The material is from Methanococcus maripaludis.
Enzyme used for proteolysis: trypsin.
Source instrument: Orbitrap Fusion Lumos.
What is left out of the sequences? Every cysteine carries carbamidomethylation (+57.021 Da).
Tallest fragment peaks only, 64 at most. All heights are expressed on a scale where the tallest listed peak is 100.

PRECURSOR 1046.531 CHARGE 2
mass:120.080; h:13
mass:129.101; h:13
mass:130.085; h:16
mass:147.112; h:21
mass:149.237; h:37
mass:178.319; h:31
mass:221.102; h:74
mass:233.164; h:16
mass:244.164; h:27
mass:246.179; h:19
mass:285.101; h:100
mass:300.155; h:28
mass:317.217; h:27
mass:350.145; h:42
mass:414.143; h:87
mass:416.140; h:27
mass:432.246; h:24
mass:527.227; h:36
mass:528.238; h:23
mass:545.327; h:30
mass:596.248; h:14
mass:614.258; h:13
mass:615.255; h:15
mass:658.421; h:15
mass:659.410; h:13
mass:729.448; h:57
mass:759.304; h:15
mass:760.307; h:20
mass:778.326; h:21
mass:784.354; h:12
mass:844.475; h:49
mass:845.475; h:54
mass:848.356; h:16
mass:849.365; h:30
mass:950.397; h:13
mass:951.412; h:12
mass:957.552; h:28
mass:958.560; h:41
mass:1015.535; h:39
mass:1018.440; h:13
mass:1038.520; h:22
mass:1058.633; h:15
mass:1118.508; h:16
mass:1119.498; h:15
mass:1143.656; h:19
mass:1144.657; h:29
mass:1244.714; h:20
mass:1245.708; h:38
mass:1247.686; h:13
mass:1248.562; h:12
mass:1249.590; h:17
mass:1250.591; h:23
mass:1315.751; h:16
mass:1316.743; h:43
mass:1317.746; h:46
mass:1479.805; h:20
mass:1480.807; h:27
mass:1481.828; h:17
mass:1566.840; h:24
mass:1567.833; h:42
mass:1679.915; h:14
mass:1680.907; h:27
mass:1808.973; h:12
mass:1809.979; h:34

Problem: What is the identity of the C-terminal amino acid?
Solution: Residue: lysine (K).

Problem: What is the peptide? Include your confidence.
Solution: M(ox)HELSYATSVLN(deam)AILDAVK (90%) or MH(ox)ELSYATSVLN(deam)AILDAVK (10%)
The site of the modification is ambiguous.

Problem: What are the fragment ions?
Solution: {"y1-H2O": 129.101, "y1-NH3": 130.085, "y1": 147.112, "b2-CH4SO": 221.102, "y2": 246.179, "b2": 285.101, "int. LN(deam)A": 300.155, "y3": 317.217, "b3-CH4SO": 350.145, "b3": 414.143, "y4": 432.246, "b4": 527.227, "y5": 545.327, "b5-H2O": 596.248, "b5": 614.258, "y7": 729.448, "b6-H2O": 759.304, "b7-CH4SO": 784.354, "y8": 844.475, "y8 isotope": 845.475, "b7": 848.356, "y9": 957.552, "y11": 1143.656, "y12": 1244.714, "y13": 1315.751}

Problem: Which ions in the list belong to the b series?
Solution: b2, b3, b4, b5 and b7.